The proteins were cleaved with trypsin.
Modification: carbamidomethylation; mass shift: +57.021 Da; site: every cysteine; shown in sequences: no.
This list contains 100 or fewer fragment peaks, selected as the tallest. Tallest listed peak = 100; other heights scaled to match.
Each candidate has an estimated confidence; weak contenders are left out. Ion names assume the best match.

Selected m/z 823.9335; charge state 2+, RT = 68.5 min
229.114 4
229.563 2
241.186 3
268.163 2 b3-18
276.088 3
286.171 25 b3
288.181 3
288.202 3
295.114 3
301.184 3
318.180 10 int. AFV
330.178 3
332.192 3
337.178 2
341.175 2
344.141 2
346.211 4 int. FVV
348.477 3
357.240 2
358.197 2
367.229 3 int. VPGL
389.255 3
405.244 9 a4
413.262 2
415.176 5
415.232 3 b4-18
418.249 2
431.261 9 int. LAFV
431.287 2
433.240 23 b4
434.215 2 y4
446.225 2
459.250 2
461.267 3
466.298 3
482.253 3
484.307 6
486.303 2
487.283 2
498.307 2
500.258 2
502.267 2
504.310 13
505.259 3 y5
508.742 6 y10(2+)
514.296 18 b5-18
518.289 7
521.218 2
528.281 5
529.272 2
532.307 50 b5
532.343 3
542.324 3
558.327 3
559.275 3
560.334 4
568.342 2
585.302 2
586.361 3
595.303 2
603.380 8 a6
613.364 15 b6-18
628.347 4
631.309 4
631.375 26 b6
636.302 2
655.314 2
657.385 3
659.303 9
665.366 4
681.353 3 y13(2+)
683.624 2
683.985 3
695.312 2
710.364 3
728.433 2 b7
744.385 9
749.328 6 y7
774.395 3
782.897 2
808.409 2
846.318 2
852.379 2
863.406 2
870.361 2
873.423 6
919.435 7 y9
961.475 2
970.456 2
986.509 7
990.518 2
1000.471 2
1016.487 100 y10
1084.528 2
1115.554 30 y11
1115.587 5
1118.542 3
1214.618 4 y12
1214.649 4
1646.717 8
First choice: TLAFVVPGLDEAASEK
Assignment confidence: fairly confident
Elemental formula: C74H119N17O25; Monoisotopic mass: 1645.8563 Da; Error: -2.3 ppm; Explained intensity: 60%; Stretches of unproven order: T1-A3, G8-L9, D10-E11, A13-K16
Probable co-eluting peptide: ALDDLMIELDGTPNK, charge 2, m/z 822.91; its peaks: b4 415.18, y4 459.25, b6 659.30, y7 744.39, y8 873.42, y9 986.51